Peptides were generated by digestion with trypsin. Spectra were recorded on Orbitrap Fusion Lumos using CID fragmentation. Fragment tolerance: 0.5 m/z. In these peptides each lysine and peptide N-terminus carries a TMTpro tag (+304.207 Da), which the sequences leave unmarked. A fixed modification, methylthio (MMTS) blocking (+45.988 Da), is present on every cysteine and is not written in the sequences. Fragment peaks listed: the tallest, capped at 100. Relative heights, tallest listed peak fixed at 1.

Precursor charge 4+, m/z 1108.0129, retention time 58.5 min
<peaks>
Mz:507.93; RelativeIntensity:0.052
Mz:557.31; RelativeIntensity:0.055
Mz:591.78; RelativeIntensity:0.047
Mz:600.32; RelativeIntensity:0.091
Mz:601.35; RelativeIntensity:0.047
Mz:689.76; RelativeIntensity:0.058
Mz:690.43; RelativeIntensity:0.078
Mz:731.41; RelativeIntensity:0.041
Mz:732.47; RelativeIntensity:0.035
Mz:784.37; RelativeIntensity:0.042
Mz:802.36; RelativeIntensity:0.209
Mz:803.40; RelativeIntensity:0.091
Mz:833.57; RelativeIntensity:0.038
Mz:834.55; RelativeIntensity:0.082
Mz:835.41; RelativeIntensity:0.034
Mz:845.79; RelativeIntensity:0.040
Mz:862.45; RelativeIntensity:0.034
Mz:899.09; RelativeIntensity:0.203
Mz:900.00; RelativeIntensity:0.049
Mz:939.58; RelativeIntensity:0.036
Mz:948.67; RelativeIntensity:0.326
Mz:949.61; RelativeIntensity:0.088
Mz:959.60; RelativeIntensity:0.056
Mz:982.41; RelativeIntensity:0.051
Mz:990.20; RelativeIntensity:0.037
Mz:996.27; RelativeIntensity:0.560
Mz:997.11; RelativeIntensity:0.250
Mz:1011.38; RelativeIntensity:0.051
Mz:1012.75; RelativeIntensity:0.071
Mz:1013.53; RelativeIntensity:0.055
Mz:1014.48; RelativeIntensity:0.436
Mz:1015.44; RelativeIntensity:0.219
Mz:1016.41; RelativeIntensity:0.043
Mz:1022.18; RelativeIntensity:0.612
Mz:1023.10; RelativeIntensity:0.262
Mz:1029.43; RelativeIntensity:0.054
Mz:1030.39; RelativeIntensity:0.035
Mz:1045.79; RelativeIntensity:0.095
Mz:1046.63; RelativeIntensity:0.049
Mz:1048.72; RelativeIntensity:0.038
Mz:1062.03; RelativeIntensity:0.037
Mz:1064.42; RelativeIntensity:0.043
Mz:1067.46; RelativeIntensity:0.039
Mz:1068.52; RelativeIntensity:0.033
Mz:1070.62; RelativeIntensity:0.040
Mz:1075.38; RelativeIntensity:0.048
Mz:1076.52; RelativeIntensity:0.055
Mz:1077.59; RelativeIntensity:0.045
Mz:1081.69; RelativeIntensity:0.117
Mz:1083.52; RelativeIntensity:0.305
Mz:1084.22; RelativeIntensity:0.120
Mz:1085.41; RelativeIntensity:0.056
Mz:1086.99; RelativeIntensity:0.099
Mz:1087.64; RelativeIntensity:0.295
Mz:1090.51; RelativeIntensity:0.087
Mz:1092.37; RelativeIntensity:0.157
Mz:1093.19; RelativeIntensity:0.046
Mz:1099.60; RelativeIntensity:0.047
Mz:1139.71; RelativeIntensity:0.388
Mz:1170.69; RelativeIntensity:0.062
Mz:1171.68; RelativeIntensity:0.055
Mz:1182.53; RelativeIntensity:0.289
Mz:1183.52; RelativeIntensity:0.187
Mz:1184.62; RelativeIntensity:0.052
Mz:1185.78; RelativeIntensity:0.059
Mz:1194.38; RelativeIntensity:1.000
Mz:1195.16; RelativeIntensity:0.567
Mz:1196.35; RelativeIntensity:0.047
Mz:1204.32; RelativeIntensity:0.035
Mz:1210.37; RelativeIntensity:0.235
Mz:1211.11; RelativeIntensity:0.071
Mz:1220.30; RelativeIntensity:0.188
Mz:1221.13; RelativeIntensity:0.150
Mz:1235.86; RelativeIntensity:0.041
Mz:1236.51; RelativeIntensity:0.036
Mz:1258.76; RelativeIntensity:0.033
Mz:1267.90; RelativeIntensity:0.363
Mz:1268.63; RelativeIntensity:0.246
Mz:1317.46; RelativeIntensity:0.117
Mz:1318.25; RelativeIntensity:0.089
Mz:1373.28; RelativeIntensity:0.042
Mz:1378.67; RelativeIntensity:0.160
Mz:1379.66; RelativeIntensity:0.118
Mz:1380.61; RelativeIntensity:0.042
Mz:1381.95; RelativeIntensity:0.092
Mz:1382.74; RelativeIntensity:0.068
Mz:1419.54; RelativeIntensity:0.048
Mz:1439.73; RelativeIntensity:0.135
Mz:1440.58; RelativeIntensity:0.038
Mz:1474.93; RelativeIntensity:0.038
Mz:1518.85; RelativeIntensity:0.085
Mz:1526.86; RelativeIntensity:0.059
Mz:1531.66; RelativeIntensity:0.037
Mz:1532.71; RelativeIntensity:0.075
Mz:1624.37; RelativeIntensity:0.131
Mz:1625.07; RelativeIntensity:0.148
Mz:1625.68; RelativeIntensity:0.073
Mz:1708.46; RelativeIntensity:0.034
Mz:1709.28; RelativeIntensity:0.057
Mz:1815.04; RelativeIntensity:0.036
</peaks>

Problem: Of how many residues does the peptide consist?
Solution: Peptide length = 40 residues.

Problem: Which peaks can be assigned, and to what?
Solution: 1194.38 y23 2+ | 1022.18 b17 2+ | 996.27 y19 2+ | 1014.48 b7 | 1267.90 y24 2+ | 948.67 b16 2+ | 1083.52 y31 3+ or a8 | 1182.53 b9 | 1268.63 b22 2+ | 1015.44 b7 iso1 | 802.36 b5 | 899.09 b15 2+ | 1220.30 b21 2+ | 1183.52 b9 iso1 | 1378.67 y13 | 1624.37 y31 2+ | 1379.66 y13 iso1 | 1317.46 y25 2+ | 1045.79 y20 2+ | 1381.95 y26 2+ | 803.40 b5 iso1 | 600.32 y5 | 834.55 b14 2+ | 1170.69 b20 2+ | 689.76 y13 2+ | 557.31 b2 | 982.41 y9 | 591.78 b9 2+ | 601.35 y5 iso1 | 784.37 b5-H2O | 731.41 b4 | 1708.46 y33 2+

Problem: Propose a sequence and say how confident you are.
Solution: HDSSAPDPAPDSADEVM(+15.99)PEAVPEVASEPGLESASHPNVDR (99%)